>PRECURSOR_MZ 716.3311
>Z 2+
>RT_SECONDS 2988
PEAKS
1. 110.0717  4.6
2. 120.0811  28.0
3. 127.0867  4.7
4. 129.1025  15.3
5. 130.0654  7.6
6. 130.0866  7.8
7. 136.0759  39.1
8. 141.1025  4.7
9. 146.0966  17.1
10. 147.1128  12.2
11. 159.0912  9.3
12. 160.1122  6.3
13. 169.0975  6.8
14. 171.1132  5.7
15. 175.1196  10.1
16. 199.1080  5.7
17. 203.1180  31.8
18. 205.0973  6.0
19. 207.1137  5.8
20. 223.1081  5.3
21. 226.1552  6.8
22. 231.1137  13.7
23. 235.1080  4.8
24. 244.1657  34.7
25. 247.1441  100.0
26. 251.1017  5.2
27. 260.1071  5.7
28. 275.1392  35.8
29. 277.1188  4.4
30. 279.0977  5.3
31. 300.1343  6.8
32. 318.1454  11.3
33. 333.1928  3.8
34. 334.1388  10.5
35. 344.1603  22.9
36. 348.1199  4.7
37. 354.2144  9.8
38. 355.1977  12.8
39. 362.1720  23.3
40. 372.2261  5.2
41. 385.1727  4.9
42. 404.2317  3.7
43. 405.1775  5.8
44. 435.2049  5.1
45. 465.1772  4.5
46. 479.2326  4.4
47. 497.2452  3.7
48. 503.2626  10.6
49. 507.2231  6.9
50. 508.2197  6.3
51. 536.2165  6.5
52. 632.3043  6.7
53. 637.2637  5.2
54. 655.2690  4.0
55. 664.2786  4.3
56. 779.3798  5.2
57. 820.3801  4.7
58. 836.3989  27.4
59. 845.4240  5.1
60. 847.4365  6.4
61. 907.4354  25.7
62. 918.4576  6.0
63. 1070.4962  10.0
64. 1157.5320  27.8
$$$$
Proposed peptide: (+26.02)-TFSYAGFEMQPK - 0.75 or anything else - 0.25
Neutral mass: 1430.648 Da
Identified fragments: 120.0811 [F immonium] | 129.1025 [y1-H2O] | 130.0866 [y1-NH3] | 136.0759 [Y immonium] | 147.1128 [y1] | 205.0973 [internal GF] | 207.1137 [internal FS-CO] | 223.1081 [internal SY-CO] | 226.1552 [y2-H2O] | 235.1080 [internal FS] | 244.1657 [y2] | 247.1441 [a2] | 251.1017 [internal SY] | 260.1071 [internal MQ] | 275.1392 [b2] | 277.1188 [internal FE] | 334.1388 [internal GFE] | 344.1603 [b3-H2O] | 354.2144 [y3-H2O] | 355.1977 [y3-NH3] | 362.1720 [b3] | 372.2261 [y3] | 405.1775 [internal AGFE] | 465.1772 [internal GFEM] | 503.2626 [y4] | 507.2231 [b4-H2O] | 536.2165 [internal FEMQ] | 632.3043 [y5] | 779.3798 [y6] | 836.3989 [y7] | 907.4354 [y8] | 1070.4962 [y9] | 1157.5320 [y10]

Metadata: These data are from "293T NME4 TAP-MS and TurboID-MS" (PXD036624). Sample species: Homo sapiens. Recorded for this sample: strain: HEK293T; material: cells; treatment: bait: NME4. The sample was digested using trypsin. Acquisition details: instrument Q Exactive HF, fragmentation HCD.